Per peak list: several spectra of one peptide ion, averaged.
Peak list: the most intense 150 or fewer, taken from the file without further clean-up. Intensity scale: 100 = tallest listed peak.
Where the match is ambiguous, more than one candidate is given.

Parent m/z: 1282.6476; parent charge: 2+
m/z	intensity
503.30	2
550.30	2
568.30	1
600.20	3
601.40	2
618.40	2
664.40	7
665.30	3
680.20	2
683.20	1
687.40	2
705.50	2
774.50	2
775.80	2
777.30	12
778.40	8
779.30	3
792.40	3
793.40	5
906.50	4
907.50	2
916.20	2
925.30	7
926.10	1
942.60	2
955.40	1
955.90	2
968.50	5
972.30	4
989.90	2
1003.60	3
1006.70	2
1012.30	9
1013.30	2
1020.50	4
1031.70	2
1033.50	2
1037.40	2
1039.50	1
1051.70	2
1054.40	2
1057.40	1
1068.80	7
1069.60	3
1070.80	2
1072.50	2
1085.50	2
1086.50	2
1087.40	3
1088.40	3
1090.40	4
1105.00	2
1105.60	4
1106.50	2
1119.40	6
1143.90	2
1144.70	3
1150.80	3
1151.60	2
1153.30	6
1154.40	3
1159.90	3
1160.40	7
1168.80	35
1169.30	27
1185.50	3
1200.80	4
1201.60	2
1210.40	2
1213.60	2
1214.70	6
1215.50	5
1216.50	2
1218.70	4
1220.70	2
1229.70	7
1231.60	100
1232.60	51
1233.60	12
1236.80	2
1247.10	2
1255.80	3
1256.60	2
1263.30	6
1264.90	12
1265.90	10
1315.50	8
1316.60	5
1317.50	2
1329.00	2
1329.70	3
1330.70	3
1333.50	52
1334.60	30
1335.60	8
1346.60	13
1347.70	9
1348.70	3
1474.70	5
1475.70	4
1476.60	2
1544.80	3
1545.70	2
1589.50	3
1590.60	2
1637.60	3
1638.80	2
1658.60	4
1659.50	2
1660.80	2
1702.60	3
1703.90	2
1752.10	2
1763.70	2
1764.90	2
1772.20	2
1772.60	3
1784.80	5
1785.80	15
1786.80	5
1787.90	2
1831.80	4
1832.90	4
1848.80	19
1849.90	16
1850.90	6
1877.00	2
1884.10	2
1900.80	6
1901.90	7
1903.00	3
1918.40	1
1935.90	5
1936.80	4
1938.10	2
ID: LDVTISSPNYKDPNNLEFQEIK
Estimated confidence: almost certain, 99%
Modified residues: none
Molecular formula: C114H178N28O39
Cleavages seen: 11 of 21
Order taken from the database: L1-D2, V3-I5, P8-Y10, P13-N14, F18-K22
Annotation:
664.40: y5+
665.30: y5+ isotope
793.40: y6+
906.50: y7+
907.50: y7+ isotope
1012.30: y17++
1020.50: y8+
1072.50: b10-H2O+
1090.40: b10+
1168.80: y20++
1213.60: y10-H2O+
1218.70: b11+
1231.60: y10+
1232.60: y10+ isotope
1333.50: b12+
1334.60: b12+ isotope
1346.60: y11+
1347.70: y11+ isotope
1474.70: y12+
1475.70: y12+ isotope
1544.80: b14+
1545.70: b14+ isotope
1831.80: y15-NH3+
1832.90: y15-NH3+ isotope
1848.80: y15+
1849.90: y15+ isotope
1900.80: b17+
1901.90: b17+ isotope
1935.90: y16+
1936.80: y16+ isotope

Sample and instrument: This sample is of Rattus norvegicus origin. Peptides were fragmented with CID. Fragment tolerance: 0.5 m/z.